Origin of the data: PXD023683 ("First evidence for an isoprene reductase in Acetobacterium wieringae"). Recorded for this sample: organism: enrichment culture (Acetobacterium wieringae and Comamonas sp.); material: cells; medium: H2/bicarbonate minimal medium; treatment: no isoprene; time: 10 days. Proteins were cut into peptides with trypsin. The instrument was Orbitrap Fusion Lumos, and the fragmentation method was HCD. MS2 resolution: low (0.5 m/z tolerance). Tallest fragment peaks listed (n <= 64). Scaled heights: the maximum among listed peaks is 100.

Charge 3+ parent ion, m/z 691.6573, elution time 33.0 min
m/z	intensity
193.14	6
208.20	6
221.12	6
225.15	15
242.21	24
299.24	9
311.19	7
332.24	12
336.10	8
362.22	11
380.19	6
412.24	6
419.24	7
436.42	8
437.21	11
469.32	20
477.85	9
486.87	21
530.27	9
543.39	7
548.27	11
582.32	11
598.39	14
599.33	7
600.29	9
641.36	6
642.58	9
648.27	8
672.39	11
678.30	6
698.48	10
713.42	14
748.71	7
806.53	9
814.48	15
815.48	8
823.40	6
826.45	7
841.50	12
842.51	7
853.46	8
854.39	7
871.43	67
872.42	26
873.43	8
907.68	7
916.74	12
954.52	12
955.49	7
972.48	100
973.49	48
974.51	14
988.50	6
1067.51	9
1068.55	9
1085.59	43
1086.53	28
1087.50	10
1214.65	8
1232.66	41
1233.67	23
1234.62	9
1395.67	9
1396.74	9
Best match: LQGYDTYFLTGTDEHGQK (prob. 99%)
PTMs: none
Molecular formula: C92H133N23O32
Precursor error: +0.7 ppm
Backbone bonds with an ion: 13 of 17
Neutral mass: 2071.950 Da
Order not fixed by the main ion series: L1-Q2, D5-T6, G16-K18
Assignments:
* 972.48 = y9
* 871.43 = y8
* 973.49 = y9 M+1
* 1085.59 = y10
* 1232.66 = y11
* 1086.53 = y10 M+1
* 872.42 = y8 M+1
* 242.21 = b2
* 1233.67 = y11 M+1
* 486.87 = y9²⁺
* 469.32 = y4
* 814.48 = y7
* 225.15 = b2-NH3
* 598.39 = y5
* 713.42 = y6
* 332.24 = y3
* 954.52 = y9-H2O
* 841.50 = b7
* 916.74 = y16²⁺
* 698.48 = y12²⁺
* 1395.67 = y12
* 299.24 = b3
* 477.85 = y9-H2O²⁺
* 806.53 = y14²⁺
* 1396.74 = y12 M+1
* 1214.65 = y11-H2O
* 436.42 = y8²⁺
* 815.48 = y7 M+1
* 853.46 = y8-H2O
* 907.68 = y16-H2O²⁺
* 543.39 = y10²⁺
* 842.51 = b7 M+1
* 599.33 = y5 M+1
* 678.30 = b6
* 988.50 = b8
* 823.40 = b7-H2O